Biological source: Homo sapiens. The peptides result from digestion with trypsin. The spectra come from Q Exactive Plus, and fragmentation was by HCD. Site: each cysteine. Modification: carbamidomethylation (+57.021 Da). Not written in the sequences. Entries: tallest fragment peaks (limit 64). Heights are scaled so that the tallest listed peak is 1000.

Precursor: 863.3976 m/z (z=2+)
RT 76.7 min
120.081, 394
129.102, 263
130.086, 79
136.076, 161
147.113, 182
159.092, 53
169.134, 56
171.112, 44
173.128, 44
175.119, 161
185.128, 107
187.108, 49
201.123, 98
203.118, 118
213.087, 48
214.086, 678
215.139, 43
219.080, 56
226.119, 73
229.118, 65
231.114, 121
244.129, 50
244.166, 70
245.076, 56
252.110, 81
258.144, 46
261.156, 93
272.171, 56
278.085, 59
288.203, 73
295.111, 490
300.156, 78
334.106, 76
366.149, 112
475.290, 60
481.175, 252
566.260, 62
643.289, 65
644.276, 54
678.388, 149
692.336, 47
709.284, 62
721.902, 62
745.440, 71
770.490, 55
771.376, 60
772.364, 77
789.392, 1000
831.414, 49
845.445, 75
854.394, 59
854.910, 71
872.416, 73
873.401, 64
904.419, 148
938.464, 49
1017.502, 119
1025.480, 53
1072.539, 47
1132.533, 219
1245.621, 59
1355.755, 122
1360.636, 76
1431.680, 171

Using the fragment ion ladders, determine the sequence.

The precursor at m/z 863.3976, charge 2+, has a neutral mass of 1724.781 Da.

Stepping through the y ions from the C-terminus, beginning from water plus a proton (19.018):
y1 147.113: +128.095 = K
y2 261.156: +114.043 = N
y4 475.290: +214.134 = a gap that could be L/I + T
y6 692.336: +217.046 = a gap that could be C(+57.02) + G
y7 789.392: +97.056 = P
y8 904.419: +115.027 = D
y9 1017.502: +113.083 = L/I
y10 1132.533: +115.031 = D
y11 1245.621: +113.088 = L/I
y12 1360.636: +115.015 = D
y13 1431.680: +71.044 = A
Whole peptide (MH+) minus the last y ion: 294.11 = a gap that could be F + M(+15.99), or M + Y

From a start of one proton (1.007), the b ions read from the N-terminal end:
b2 295.111: +294.104 = a gap that could be F + M(+15.99), or M + Y
b3 366.149: +71.038 = A
b4 481.175: +115.026 = D
b6 709.284: +228.109 = a gap that could be D + L/I, or E + V, or M + P

That gives [gap 294.104]ADLDLDP[gap 217.046][gap 214.134]NK; these steps do not settle the rest. L = Leu or Ile.

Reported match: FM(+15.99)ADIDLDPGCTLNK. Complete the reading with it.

FM(+15.99) accounts for the 294.104 gap (calc. 294.104).
GC(+57.02) accounts for the 217.046 gap (calc. 217.052).
TL accounts for the 214.134 gap (calc. 214.132).
Its calculated mass is 1724.775 Da, and the precursor gives 1724.781.

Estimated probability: 0.99
Explained peaks: 120.081 is immonium F, 129.102 is y1-H2O, 130.086 is y1-NH3, 147.113 is y1, 201.123 is int. DI-CO, 213.087 is int. DP, 215.139 is int. TL, 219.080 is int. M(+15.99)A, 229.118 is int. DI, 231.114 is b2-CH4SO, 244.129 is y2-NH3, 261.156 is y2, 295.111 is b2, 300.156 is int. ADI, 334.106 is int. M(+15.99)AD, 366.149 is b3, 475.290 is y4, 481.175 is b4, 643.289 is int. PGCTLN, 692.336 is y6, 709.284 is b6, 771.376 is y7-H2O, 772.364 is y7-NH3, 789.392 is y7, 854.394 is p-H2O++, 873.401 is b8-CH4SO, 904.419 is y8, 1017.502 is y9, 1132.533 is y10, 1245.621 is y11, 1360.636 is y12, 1431.680 is y13